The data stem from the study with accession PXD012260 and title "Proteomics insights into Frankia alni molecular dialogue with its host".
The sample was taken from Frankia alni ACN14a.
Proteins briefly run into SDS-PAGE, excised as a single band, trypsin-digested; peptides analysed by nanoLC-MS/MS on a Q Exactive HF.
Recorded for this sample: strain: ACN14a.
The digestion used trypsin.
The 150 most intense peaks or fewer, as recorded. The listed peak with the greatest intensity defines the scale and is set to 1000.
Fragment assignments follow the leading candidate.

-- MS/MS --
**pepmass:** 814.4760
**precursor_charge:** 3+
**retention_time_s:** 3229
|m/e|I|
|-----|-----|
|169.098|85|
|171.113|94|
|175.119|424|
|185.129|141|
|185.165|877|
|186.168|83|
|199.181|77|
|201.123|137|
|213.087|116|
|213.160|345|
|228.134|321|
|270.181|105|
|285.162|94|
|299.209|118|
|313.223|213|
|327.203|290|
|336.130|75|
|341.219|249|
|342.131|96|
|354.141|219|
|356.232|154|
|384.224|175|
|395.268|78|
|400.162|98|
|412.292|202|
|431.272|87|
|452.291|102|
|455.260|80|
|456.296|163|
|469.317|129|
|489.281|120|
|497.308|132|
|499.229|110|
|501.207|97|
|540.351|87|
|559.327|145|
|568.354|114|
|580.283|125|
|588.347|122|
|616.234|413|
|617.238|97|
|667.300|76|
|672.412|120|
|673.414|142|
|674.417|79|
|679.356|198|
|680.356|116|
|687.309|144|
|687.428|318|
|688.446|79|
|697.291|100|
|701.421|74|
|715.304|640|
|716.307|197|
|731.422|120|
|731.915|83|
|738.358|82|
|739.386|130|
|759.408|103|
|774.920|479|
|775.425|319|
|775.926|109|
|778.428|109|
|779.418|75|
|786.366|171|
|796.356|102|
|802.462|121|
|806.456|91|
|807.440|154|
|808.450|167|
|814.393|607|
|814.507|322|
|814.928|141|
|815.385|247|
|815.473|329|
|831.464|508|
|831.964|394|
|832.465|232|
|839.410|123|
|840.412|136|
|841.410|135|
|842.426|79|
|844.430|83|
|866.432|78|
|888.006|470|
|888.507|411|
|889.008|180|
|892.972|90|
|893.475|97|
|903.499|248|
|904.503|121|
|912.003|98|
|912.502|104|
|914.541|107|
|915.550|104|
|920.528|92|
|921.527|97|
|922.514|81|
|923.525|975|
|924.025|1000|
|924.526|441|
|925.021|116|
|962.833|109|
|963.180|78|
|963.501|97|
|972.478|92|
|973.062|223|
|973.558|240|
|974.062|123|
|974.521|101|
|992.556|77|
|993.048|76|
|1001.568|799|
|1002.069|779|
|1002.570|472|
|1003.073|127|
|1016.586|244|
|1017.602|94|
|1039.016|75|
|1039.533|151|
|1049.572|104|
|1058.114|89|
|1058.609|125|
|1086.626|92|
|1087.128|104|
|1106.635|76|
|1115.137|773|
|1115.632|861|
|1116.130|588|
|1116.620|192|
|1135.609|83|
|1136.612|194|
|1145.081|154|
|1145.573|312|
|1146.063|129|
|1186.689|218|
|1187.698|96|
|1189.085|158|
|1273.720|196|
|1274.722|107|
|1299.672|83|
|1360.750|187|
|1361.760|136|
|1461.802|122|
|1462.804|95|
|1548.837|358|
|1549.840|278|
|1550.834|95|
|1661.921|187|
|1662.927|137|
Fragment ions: 924.025 y18++ iso1, 923.525 y18++, 185.165 a2, 1115.632 y23++ iso1, 1001.568 y20++, 1002.069 y20++ iso1, 1115.137 y23++, 1116.130 y23++ iso2, 831.464 y16++, 774.920 y15++, 1002.570 y20++ iso2, 888.006 y17++, 924.526 y18++ iso2, 175.119 y1, 888.507 y17++ iso1, 831.964 y16++ iso1, 1548.837 y15, 213.160 b2, 228.134 internal LGG, 775.425 y15++ iso1, 687.428 y6, 327.203 b4, 1549.840 y15 iso1, 341.219 internal LGGL, 903.499 y8, 1016.586 y9, 973.558 y19++ iso1, 832.465 y16++ iso2, 973.062 y19++, 1186.689 y11, 1273.720 y12, 1360.750 y13, 1661.921 y16, 889.008 y17++ iso2, 559.327 y5, 185.129 internal AI, 201.123 internal IS, 1662.927 y16 iso1, 1361.760 y13 iso1, 497.308 b6, 469.317 a6, 1003.073 y20++ iso3, 1058.609 y21++ iso1, 974.062 y19++ iso2, 1461.802 y14, 904.503 y8 iso1, 802.462 y7, 299.209 a4, 925.021 y18++ iso3, 775.926 y15++ iso2, 1274.722 y12 iso1, 270.181 b3, 1087.128 y22++ iso1, 1187.698 y11 iso1, 1462.804 y14 iso1, 1550.834 y15 iso2, 171.113 internal LG, 1086.626 y22++, 1058.114 y21++, 431.272 y4, 186.168 a2 iso1, 992.556 y20-H2O++
Possible identities:
* VLGGLGVAIISTSSGLLTDKQAGKR [0.99]
Mods: none | Molecular formula: C106H189N31O34 | Calculated monoisotopic mass: 2440.4013 Da | Mass error: +2.0 ppm | Share of listed intensity explained: 60% | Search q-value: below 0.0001 | Protein: Small ribosomal subunit protein uS8 (rpsH, Q0RRQ7) | Neutral mass: 2440.406 Da | Residues whose order the peaks leave open: V1-L2, G15-L16, A22-K24